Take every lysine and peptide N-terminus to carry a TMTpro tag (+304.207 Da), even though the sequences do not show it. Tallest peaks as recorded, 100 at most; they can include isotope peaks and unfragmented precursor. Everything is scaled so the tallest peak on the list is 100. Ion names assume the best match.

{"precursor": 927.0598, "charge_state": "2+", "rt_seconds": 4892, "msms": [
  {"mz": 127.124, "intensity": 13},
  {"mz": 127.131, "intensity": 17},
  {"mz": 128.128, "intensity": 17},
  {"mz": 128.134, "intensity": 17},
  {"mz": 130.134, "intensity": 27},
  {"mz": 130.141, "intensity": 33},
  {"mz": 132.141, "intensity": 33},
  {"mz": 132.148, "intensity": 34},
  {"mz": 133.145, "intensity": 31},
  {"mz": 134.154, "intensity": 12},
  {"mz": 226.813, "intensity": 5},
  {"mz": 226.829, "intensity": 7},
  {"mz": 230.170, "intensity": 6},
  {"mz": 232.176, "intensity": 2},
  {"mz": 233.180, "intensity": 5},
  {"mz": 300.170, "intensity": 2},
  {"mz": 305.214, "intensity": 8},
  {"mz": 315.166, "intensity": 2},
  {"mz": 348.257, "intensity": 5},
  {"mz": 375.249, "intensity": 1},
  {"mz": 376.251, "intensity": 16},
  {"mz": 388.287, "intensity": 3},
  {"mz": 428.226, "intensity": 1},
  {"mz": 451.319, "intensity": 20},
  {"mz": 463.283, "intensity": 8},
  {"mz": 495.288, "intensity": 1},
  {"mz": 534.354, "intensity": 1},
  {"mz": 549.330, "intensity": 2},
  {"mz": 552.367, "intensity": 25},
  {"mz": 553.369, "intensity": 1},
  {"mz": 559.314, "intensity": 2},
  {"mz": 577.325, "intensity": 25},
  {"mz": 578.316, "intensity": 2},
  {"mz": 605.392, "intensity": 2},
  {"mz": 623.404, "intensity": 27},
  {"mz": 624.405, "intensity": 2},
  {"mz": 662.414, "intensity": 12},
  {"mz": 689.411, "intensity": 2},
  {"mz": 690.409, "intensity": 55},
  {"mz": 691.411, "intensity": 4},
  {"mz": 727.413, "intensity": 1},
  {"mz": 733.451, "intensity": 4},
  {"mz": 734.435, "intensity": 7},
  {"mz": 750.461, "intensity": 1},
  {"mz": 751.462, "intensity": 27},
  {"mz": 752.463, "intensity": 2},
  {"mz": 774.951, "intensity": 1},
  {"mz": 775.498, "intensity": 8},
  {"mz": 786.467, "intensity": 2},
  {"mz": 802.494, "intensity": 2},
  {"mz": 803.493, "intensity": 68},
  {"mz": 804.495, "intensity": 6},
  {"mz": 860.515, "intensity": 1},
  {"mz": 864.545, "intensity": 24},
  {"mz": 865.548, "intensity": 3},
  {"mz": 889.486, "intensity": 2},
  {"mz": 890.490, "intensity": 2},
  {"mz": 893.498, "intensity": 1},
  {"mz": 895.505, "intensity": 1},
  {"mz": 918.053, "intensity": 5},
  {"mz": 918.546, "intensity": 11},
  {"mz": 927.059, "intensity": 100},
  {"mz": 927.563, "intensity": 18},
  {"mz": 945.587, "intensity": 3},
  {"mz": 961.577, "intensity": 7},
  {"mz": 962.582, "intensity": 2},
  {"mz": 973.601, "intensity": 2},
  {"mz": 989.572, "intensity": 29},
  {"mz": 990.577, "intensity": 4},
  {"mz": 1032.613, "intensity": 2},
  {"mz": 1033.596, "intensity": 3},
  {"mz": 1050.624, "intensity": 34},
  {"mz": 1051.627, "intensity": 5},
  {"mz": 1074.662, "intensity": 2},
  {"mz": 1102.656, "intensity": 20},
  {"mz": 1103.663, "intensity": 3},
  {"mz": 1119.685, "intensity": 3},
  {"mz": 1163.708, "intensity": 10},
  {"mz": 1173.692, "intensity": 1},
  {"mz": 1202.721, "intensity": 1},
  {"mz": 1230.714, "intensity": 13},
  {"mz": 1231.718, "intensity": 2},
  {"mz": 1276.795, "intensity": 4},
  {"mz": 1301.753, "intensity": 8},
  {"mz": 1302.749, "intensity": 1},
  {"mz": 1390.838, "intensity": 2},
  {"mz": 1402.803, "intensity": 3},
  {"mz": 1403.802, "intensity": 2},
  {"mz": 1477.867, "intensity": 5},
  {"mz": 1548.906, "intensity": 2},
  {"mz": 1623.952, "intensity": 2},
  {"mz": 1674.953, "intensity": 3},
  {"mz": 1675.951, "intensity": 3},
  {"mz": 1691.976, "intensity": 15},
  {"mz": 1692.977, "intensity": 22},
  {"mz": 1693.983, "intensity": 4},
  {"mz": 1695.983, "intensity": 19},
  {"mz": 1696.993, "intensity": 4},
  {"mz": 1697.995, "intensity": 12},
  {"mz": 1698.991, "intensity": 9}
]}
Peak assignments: [(451.319, "y(1) +K"), (552.367, "y(2) +T"), (623.404, "y(3) +A"), (751.462, "y(4) +Q"), (864.545, "y(5) +L"), (1050.624, "y(6) +W"), (1163.708, "y(7) +I"), (1276.795, "y(8) +L"), (1390.838, "y(9) +N"), (1477.867, "y(10) +S"), (376.251, "b(1) +A"), (463.283, "b(2) +S"), (577.325, "b(3) +N"), (690.409, "b(4) +L"), (803.493, "b(5) +I"), (989.572, "b(6) +W"), (1102.656, "b(7) +L"), (1230.714, "b(8) +Q"), (1301.753, "b(9) +A"), (1402.803, "b(10) +T"), (534.354, "y(2)-H2O"), (605.392, "y(3)-H2O"), (733.451, "y(4)-H2O"), (734.435, "y(4)-NH3"), (1032.613, "y(6)-H2O"), (1033.596, "y(6)-NH3"), (559.314, "b(3)-H2O"), (786.467, "b(5)-NH3"), (348.257, "a(1)"), (549.330, "a(3)"), (662.414, "a(4)"), (775.498, "a(5)"), (961.577, "a(6)"), (1074.662, "a(7)"), (1202.721, "a(8)"), (918.053, "precursor-H2O 2+"), (918.546, "precursor-NH3 2+"), (927.059, "precursor 2+"), (300.170, "int(IW)"), (315.166, "int(SNL)"), (428.226, "int(WLQ)"), (305.214, "tag ion"), (127.124, "tag reporter"), (127.131, "tag reporter"), (128.128, "tag reporter"), (128.134, "tag reporter"), (130.134, "tag reporter"), (130.141, "tag reporter"), (132.141, "tag reporter"), (132.148, "tag reporter"), (133.145, "tag reporter"), (134.154, "tag reporter"), (553.369, "y(2) 13C"), (624.405, "y(3) 13C"), (691.411, "b(4) 13C"), (752.463, "y(4) 13C"), (804.495, "b(5) 13C"), (865.548, "y(5) 13C"), (927.563, "precursor 2+ 13C"), (962.582, "a(6) 13C"), (990.577, "b(6) 13C"), (1051.627, "y(6) 13C"), (1103.663, "b(7) 13C"), (1231.718, "b(8) 13C"), (1302.749, "b(9) 13C"), (1403.802, "b(10) 13C")]
Sequences that fit:
* ASNLIWLQATK [99%]
Modifications: only the fixed ones | Calculated mass: 1852.1068 Da | Matched intensity: 85% | Cleavages seen: 10 of 10 | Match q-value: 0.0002 | Order not fixed by the main ion series: none

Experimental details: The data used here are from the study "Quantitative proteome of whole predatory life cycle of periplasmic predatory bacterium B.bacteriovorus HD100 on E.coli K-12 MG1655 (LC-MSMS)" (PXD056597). Sample organism: Bdellovibrio bacteriovorus HD100. Experimental condition: strain: HD100 and K-12 MG1655; material: cell pellet; genotype: wild type; medium: Ca/HEPES buffer. Cleavage enzyme: trypsin. Measured on Orbitrap Fusion Lumos.